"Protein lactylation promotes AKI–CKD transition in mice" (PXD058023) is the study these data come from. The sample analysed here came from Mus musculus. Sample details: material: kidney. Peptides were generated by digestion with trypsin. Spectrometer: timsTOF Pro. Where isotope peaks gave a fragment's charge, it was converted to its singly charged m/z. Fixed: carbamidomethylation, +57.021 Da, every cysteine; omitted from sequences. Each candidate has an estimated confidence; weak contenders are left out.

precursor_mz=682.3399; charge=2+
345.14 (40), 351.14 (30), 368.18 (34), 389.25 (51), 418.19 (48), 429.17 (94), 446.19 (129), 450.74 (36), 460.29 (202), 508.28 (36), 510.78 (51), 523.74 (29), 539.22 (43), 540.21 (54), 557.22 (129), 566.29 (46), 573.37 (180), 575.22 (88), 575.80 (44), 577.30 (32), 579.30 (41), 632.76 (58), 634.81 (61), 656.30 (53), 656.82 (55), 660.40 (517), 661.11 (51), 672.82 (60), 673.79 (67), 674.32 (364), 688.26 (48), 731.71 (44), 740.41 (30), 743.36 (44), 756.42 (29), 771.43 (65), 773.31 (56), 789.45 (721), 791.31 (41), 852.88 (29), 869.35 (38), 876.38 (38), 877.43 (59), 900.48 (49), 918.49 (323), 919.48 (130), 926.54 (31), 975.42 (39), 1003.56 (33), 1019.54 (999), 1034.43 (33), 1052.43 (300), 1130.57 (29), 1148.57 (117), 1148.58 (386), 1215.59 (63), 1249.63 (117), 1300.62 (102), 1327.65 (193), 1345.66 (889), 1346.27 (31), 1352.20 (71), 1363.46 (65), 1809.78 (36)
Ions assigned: y2 at 389.25 | y3 at 460.29 | y4 at 573.37 | y5 at 660.40 | y6 at 789.45 | y7 at 918.49 | y8 at 1019.54 | y9 at 1148.58 | y10 at 1249.63 | b3 at 345.14 | b4 at 446.19 | b5 at 575.22 | b7 at 791.31 | b9 at 975.42 | y6-H2O at 771.43 | y7-H2O at 900.48 | y7-H2O^2 at 450.74 | y9-H2O at 1130.57 | b4-NH3 at 429.17 | b5-H2O at 557.22 | b7-H2O at 773.31 | a4 at 418.19
Top hit: NTETEESLAK(hib)R
ID confidence: high
Mods: hydroxyisobutyrylation on K10; Mass error: +1.9 ppm; Bond coverage: 9 of 10; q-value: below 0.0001; Source protein: Guanylate kinase (Guk1, Q64520); Location: 138-148; Neutral mass: 1362.665 Da; Residues the ladder does not order: K10-R11